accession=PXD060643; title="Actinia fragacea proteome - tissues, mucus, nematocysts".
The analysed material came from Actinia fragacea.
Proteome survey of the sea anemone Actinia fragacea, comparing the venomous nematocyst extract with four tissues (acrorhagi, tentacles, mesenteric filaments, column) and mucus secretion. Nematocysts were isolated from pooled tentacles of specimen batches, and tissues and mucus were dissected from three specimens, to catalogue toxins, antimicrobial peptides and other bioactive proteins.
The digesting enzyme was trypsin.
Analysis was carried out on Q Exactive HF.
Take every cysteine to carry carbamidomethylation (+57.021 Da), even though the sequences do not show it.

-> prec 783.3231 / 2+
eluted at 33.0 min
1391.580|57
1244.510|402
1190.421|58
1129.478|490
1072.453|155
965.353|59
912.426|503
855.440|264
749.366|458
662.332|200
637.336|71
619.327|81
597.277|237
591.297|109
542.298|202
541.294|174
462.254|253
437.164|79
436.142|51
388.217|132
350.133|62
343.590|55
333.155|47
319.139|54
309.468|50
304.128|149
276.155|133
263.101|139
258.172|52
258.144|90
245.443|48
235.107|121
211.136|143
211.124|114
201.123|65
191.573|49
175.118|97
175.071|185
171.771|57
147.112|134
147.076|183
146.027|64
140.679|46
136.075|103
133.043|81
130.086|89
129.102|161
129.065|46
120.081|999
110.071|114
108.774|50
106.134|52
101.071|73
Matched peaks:
ion	m/z
y1+	147.112
y2+	276.155
y4+	462.254
y5+	591.297
y6+	662.332
y7+	749.366
y8+	912.426
y9+	1072.453
y10+	1129.478
y11+	1244.510
y12+	1391.580
b2+	175.071
b4+	437.164
y1-H2O+	129.102
y1-NH3+	130.086
y2-H2O+	258.144
b3-H2O+	304.128
a2+	147.076
int(SF)	235.107
int(FD)	263.101
int(SFD)	350.133
imm(F)	120.081
imm(C(cam))	133.043
imm(Y)	136.075
Possible peptides:
#1 SSFDGCYSAESVEK (0.99)
Modified residues: only the fixed ones; Calculated monoisotopic mass: 1564.6352 Da; Bonds covered: 11 of 13; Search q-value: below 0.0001